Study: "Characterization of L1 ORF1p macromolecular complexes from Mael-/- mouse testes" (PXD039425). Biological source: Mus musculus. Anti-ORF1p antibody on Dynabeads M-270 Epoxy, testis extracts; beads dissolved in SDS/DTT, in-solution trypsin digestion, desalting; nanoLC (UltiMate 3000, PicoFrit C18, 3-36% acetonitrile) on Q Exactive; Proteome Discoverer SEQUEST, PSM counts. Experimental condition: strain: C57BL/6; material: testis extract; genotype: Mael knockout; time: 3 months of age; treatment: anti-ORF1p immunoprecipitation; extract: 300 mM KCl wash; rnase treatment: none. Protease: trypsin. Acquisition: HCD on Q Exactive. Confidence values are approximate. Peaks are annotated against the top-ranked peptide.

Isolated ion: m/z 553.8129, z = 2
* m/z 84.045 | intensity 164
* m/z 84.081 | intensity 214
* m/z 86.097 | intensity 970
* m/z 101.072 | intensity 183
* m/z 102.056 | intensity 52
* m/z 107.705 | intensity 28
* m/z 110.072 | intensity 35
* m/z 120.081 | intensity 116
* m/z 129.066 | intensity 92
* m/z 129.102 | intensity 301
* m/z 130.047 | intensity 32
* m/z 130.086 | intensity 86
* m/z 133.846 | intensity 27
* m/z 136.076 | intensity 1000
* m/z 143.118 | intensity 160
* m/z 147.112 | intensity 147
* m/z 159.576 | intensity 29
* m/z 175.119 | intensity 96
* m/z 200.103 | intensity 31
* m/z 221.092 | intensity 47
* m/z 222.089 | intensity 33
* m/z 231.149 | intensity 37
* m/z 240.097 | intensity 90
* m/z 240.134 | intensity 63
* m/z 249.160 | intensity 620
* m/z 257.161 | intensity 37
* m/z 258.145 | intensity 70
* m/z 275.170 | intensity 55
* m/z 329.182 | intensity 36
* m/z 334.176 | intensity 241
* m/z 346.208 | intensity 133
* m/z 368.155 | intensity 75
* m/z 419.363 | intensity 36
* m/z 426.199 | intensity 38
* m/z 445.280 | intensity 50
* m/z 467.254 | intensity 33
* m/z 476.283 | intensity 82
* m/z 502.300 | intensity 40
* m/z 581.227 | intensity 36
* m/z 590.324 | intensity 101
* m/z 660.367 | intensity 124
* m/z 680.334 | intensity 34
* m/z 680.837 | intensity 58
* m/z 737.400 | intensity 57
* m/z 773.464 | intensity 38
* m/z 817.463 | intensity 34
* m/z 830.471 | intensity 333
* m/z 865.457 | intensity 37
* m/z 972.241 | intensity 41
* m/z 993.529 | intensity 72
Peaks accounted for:
- 147.112: y1
- 275.170: y2
- 346.208: y3
- 445.280: y4
- 502.300: y5
- 660.367: y7
- 773.464: y8
- 830.471: y9
- 993.529: y10
- 334.176: b3
- 129.102: y1-H2O
- 130.086: y1-NH3
- 257.161: y2-H2O
- 258.145: y2-NH3
- 329.182: y3-NH3
- 249.160: a2
- 200.103: int. AQ
- 221.092: int. YG
- 84.045: imm(Q-NH3)
- 84.081: imm(K-NH3)
- 86.097: imm(L/I)
- 101.072: imm(Q)
- 136.076: imm(Y)
Proposed peptide: LYGLGTGVAQK (0.99)
PTMs: none; Chemical formula: C50H83N13O15; Theoretical neutral mass: 1105.6132 Da; Error: -1.7 ppm; Intensity explained: 76%; Cleavages seen: 9 of 10; Protein: CCR4-NOT transcription complex subunit 8 (Cnot8, Q9D8X5); Neutral mass: 1105.611 Da; Order not shown by the fragments: G5-T6